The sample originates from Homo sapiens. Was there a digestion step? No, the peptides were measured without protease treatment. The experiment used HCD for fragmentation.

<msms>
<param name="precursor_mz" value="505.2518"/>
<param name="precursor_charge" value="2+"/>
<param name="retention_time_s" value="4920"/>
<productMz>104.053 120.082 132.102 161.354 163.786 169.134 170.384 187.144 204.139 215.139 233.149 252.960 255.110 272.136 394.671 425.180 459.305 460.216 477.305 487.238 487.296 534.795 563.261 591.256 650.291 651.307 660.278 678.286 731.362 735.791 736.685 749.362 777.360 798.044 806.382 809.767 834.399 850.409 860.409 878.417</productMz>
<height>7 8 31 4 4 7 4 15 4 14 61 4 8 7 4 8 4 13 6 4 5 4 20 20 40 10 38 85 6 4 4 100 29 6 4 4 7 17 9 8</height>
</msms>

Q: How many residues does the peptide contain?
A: Residues: 9.

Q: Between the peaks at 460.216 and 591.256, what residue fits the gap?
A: The gap is 131.040, which matches methionine (M), residue mass 131.040.

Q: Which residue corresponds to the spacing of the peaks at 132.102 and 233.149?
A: The separation is 101.047, consistent with threonine (T) at residue mass 101.048.

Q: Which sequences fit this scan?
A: DRTSMSVTL, very strong

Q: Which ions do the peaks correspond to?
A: 132.10: y1, 233.15: y2, 272.14: b2, 460.22: b4, 591.26: b5, 678.29: b6, 777.36: b7, 878.42: b8, 215.14: y2-H2O, 255.11: b2-NH3, 660.28: b6-H2O, 563.26: a5, 650.29: a6, 749.36: a7, 850.41: a8, 104.05: immonium M

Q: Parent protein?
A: Inositol polyphosphate 4-phosphatase type II (INPP4B, O15327), residues 847 to 855.

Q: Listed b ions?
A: b2, b4, b5, b6, b7 and b8.

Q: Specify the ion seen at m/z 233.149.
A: The ion observed at m/z 233.149 is y2. It represents the last 2 residues (TL), charge 1+.